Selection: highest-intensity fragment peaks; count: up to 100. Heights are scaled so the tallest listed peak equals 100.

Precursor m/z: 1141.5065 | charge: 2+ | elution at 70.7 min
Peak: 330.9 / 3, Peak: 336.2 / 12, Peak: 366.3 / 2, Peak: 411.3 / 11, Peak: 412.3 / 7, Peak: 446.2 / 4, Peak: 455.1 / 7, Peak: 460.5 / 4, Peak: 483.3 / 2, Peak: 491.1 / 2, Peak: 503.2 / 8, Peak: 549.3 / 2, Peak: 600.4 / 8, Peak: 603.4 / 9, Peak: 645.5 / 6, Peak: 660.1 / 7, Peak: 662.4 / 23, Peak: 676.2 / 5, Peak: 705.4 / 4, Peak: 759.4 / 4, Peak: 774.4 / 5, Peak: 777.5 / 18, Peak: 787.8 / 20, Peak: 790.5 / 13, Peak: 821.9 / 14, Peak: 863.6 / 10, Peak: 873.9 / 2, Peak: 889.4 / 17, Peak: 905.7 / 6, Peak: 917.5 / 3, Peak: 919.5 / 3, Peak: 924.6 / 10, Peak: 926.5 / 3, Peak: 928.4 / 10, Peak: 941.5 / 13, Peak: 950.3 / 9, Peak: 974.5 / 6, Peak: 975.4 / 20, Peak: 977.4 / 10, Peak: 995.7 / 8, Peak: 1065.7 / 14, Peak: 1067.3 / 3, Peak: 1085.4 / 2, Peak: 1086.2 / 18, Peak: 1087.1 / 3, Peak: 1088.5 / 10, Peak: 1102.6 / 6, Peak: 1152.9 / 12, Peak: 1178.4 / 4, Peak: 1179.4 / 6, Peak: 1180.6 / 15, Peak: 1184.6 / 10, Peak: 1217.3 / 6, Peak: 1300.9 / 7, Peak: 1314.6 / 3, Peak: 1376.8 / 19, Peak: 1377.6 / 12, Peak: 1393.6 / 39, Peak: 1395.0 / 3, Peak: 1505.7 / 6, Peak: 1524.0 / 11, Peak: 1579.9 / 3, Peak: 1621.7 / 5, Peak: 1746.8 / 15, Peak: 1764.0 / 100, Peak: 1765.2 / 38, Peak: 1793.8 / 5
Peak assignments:
460.5	y4
662.4	y6
777.5	y7
905.7	y8
1065.7	y9
1393.6	y12
1579.9	y13
790.5	y13++
1764.0	y15
975.4	y16++
889.4	b8
1505.7	b13
645.5	y6-NH3
759.4	y7-H2O
1376.8	y12-NH3
1746.8	y15-NH3
1085.4	b10-H2O
1765.2	y15 M+1
Possible peptides:
* GM[+15.9949]GAWPSWTLNC[+57.0215]QN[+0.9840]SDTLAR [95%]
Elemental formula: C96H144N28O33S2; Precursor error: +4.0 ppm; Intensity explained: 49%; Protein: Lysozyme like 4 (LYZL4, A0A8D1GZ77); Position in protein: 119-138; Order not fixed by the main ion series: G1-A4, P6-S7, T9-N11, S15-D16, T17-R20

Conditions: Organism: Sus scrofa domesticus. Conditions of this sample: strain: Pietrain; material: epididymal spermatozoa; health: mature fertile; fraction: gel band 18; extract: SDS extraction, SDS-PAGE in-gel tryptic digest. enzyme=trypsin. The fragmentation method was CID, and the measurements were made on LTQ Orbitrap Velos. Fragments were measured at unit resolution, so match them within 0.5 m/z.